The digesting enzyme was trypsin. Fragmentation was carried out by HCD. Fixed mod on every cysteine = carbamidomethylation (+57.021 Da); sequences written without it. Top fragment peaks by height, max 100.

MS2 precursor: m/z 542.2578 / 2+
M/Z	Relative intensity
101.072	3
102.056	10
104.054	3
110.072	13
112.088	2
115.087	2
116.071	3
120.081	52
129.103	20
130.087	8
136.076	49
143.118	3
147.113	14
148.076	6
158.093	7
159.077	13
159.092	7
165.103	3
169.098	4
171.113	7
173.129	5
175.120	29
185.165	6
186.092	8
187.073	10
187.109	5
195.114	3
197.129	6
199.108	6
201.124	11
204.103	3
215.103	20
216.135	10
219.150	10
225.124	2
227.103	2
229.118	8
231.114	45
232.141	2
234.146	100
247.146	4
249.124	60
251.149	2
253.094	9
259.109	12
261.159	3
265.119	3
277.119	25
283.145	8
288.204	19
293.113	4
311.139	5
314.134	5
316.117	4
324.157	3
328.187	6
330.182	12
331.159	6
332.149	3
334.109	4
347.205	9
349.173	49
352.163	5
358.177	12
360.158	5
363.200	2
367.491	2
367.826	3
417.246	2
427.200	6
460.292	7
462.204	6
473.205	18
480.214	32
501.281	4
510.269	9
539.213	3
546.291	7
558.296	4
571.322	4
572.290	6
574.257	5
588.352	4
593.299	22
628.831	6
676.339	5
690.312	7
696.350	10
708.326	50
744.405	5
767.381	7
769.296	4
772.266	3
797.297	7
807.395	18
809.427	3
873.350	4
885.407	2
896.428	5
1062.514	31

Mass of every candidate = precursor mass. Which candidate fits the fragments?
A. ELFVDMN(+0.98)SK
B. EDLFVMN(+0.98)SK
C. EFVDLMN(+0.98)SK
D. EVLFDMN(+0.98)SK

Answer: C (EFVDLMN(+0.98)SK). Compare the matched b and y ions: 4 for A, 4 for B, 8 for C and 5 for D.

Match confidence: 0.99
Peak identities:
m/z 147.11: y1 +K
m/z 234.15: y2 +S
m/z 349.17: y3 +N(+0.98)
m/z 480.21: y4 +M
m/z 593.30: y5 +L
m/z 708.33: y6 +D
m/z 807.40: y7 +V
m/z 277.12: b2 +EF
m/z 129.10: y1-H2O
m/z 130.09: y1-NH3
m/z 216.14: y2-H2O
m/z 331.16: y3-H2O
m/z 332.15: y3-NH3
m/z 462.20: y4-H2O
m/z 690.31: y6-H2O
m/z 259.11: b2-H2O
m/z 358.18: b3-H2O
m/z 473.21: b4-H2O
m/z 102.06: a1
m/z 249.12: a2
m/z 187.11: internal-VD-CO
m/z 201.12: internal-DL-CO
m/z 215.10: internal-VD
m/z 219.15: internal-FV-CO
m/z 229.12: internal-DL
m/z 247.15: internal-FV
m/z 328.19: internal-VDL
m/z 334.11: internal-MN(+0.98)S
m/z 360.16: internal-DLM
m/z 104.05: immonium M
m/z 120.08: immonium F